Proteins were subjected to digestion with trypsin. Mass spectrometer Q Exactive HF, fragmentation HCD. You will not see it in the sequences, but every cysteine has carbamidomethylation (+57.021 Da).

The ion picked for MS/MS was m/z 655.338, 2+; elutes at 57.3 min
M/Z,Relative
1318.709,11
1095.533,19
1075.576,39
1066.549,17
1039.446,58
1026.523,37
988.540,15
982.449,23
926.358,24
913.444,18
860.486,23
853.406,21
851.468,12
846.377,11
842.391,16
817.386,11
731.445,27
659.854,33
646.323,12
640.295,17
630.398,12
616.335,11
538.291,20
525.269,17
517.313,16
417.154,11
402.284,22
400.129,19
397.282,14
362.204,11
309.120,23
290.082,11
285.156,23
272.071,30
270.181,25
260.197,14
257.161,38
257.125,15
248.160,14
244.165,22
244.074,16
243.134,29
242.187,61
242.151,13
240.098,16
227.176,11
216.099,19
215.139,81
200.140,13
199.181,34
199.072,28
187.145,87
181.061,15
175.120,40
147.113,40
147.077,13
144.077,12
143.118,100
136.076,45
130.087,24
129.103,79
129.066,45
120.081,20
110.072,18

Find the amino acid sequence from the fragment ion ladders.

The precursor m/z of 655.338 at charge 2+ translates to a neutral mass of 1308.661 Da.

Start at 19.018 (water plus a proton) and follow the y series from the C-terminus:
y1 147.113: +128.095 = K
y2 248.160: +101.047 = T
y3 362.204: +114.044 = N
y4 525.269: +163.065 = Y
y5 640.295: +115.026 = D
y7 853.406: +213.111 = a gap consistent with G + R, or N + V
y8 982.449: +129.043 = E
y9 1095.533: +113.084 = L/I
From the final y ion to the whole peptide (MH+): 214.14 = a gap consistent with L/I + T

These steps get as far as [214.14 Da]LE[213.111 Da]DYNTK, leaving the gaps open. Leu and Ile weigh the same, so both are written L.

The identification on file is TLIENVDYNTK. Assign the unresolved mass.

TL accounts for the 214.14 gap (calc. 214.132).
NV accounts for the 213.111 gap (calc. 213.111).
The peptide's calculated mass is 1308.656 Da.

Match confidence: 0.99
What each peak is:
y1 147.113
y2 248.160
y3 362.204
y4 525.269
y5 640.295
y7 853.406
y8 982.449
y9 1095.533
b2 215.139
y1-18 129.103
y1-17 130.087
a2 187.145
Y immonium 136.076
Probable co-eluting peptide: ECQQVSGVSQETIDKVR (3+, m/z 654.99): y1 175.120, b2 290.082, y3 402.284, y4 517.313, y5 630.398, y6 731.445, y7 860.486, y8 988.540, y9 1075.576